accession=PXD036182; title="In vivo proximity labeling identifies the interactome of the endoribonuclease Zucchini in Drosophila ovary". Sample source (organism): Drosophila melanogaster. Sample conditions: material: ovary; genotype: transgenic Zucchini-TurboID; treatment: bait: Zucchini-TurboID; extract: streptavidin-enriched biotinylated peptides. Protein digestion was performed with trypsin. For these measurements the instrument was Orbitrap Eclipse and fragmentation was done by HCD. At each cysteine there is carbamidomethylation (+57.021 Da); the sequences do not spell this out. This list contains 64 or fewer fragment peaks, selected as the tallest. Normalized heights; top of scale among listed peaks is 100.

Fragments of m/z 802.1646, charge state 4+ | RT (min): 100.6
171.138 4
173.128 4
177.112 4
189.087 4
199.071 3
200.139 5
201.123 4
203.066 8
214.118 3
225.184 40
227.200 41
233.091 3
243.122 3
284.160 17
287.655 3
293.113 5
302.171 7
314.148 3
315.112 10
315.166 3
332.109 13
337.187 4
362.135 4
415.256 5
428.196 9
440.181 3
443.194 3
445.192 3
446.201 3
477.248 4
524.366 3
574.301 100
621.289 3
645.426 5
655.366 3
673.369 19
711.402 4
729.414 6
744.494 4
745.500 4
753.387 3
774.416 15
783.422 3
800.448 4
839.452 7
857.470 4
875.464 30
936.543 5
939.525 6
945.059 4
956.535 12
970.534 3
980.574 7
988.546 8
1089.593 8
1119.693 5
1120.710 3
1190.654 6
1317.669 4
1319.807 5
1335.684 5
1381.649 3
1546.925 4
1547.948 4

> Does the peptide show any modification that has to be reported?
No, there is none to report.

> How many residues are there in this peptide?
Residue count: 30.

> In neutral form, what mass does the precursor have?
3204.629 Da, the result of (m/z minus 1.00728) times 4.

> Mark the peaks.
173.128 -> internal LS-CO, 189.087 -> b2, 201.123 -> internal LS, 284.160 -> b3-H2O, 287.655 -> y5++, 293.113 -> internal YE, 302.171 -> b3, 315.112 -> internal PGC, 315.166 -> internal LSN, 337.187 -> y6++, 415.256 -> b4, 428.196 -> internal PGCI, 440.181 -> internal YEF, 477.248 -> y4, 574.301 -> y5, 673.369 -> y6, 711.402 -> b7-H2O, 729.414 -> b7, 774.416 -> y7, 783.422 -> b8-NH3, 800.448 -> b8, 839.452 -> b9-H2O, 857.470 -> b9, 875.464 -> y8, 956.535 -> b10, 970.534 -> y9-H2O, 988.546 -> y9, 1089.593 -> y10, 1190.654 -> y11, 1317.669 -> b13-H2O, 1335.684 -> b13

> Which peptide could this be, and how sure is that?
STLLSNLAGVYSEVAAYEFTTLTTVPGCIK (secure, 99%)

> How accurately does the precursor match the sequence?
Taking 802.1639 as the calculated m/z, the error equals +0.9 ppm.